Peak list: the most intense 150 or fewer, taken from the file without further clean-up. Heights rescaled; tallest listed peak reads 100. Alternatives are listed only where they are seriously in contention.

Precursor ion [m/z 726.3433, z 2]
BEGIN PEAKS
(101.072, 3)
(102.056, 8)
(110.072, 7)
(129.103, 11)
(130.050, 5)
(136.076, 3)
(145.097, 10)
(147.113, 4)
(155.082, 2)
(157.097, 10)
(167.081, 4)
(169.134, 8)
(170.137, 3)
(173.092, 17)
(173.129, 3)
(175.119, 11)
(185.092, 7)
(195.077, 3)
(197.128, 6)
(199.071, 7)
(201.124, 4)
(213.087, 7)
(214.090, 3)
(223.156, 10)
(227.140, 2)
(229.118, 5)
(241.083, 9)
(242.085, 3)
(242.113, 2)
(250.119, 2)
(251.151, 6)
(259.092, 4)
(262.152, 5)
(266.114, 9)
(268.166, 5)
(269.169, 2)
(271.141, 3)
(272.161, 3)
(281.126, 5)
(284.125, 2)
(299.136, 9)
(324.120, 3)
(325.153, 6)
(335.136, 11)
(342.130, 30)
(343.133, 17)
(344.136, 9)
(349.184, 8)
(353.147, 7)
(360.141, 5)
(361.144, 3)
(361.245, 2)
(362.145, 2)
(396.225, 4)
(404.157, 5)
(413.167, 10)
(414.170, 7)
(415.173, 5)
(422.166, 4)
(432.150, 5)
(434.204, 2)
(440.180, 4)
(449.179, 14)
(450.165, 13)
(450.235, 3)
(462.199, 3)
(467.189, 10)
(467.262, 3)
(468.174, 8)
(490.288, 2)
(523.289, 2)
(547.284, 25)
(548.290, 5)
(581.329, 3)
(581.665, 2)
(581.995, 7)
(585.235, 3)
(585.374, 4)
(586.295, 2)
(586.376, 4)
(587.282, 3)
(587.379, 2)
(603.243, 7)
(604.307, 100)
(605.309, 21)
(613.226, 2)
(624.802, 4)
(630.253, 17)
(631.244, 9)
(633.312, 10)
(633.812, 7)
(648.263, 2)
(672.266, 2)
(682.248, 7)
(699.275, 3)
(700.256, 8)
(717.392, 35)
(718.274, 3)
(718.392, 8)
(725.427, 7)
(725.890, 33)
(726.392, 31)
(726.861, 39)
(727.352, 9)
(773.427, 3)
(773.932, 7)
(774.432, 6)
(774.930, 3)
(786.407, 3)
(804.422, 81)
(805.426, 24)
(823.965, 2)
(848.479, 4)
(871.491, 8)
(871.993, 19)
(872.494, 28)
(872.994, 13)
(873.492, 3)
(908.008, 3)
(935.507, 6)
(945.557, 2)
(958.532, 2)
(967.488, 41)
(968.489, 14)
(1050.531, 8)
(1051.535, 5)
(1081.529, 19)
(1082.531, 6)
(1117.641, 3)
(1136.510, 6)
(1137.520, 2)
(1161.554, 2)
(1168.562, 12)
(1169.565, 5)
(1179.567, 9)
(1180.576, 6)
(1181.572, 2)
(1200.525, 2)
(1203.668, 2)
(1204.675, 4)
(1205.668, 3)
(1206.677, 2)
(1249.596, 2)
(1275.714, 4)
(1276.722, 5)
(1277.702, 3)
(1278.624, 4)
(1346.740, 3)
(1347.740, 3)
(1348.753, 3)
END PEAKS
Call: EGPSNYSIGPTSSR
Chance of being right: 99%
Next best: none found
Share of listed intensity explained: 46% | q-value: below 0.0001 | Protein match: Activating transcription factor 7 interacting protein 2 (Atf7ip2, A0A2R8W6K8) | Location: 63-76 | Species: Mus musculus
Peak annotations: 102.056 a1, 136.076 imm(Y), 155.082 internal GP, 157.097 internal PS-CO, 167.081 internal PS-H2O, 173.129 internal SI-CO, 175.119 y1, 185.092 internal PS, 201.124 internal SI, 242.113 internal GPS, 262.152 y2, 266.114 b3-H2O, 268.166 internal IGP, 281.126 internal PSN-H2O, 284.125 b3, 299.136 internal PSN, 349.184 y3, 353.147 b4-H2O, 450.235 y4, 462.199 internal PSNY, 467.189 b5-H2O, 468.174 b5-NH3, 547.284 y5, 548.290 y5 isotope, 586.295 y6-H2O, 587.282 y6-NH3, 604.307 y6, 605.309 y6 isotope, 624.802 y12-NH3 2+, 630.253 b6-H2O, 631.244 b6-NH3, 633.312 y12 2+, 633.812 y12 2+ isotope, 648.263 b6, 717.392 y7, 718.274 b7-NH3, 718.392 y7 isotope, 786.407 y8-H2O, 804.422 y8, 805.426 y8 isotope, 967.488 y9, 968.489 y9 isotope, 1081.529 y10, 1082.531 y10 isotope, 1168.562 y11, 1169.565 y11 isotope

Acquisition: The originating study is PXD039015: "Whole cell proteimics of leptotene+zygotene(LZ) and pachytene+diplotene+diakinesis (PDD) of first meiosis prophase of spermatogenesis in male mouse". Sample: Mus musculus. The study asks how L-2-hydroxyglutarate made by the testis-specific lactate dehydrogenase C affects centromeres and heterochromatin during male meiosis. This dataset compares whole-cell proteomes of FACS-sorted leptotene/zygotene cells with pachytene/diplotene/diakinesis germ cells from reporter mouse testes, with five to six replicates per stage. The sample was digested using trypsin. Instrument: Q Exactive Plus; fragmentation: HCD.